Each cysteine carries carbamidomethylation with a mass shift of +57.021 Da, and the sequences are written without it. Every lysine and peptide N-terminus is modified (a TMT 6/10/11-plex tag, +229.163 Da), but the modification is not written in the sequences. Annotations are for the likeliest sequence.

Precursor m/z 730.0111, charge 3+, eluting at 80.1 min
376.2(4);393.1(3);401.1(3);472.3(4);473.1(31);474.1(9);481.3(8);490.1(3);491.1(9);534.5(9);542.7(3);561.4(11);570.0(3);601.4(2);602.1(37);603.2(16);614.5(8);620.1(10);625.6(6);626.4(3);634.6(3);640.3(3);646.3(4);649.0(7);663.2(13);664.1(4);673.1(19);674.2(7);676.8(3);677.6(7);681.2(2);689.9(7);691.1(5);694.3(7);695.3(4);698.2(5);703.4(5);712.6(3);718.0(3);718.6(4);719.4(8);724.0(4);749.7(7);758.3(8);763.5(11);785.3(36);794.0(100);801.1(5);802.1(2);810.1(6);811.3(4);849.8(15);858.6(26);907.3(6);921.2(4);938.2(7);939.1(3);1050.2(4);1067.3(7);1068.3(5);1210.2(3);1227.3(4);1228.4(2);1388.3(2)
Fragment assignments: none made
Sequence: unassigned

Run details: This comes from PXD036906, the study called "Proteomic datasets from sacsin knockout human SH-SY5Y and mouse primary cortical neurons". Species sampled: Mus musculus. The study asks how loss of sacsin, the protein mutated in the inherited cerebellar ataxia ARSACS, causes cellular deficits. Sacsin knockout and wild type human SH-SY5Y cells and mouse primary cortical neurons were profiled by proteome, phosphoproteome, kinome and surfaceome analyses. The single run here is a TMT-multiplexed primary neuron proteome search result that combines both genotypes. Digestion of the proteins employed trypsin. Acquired with CID fragmentation. Fragment m/z values are accurate only to about 0.5.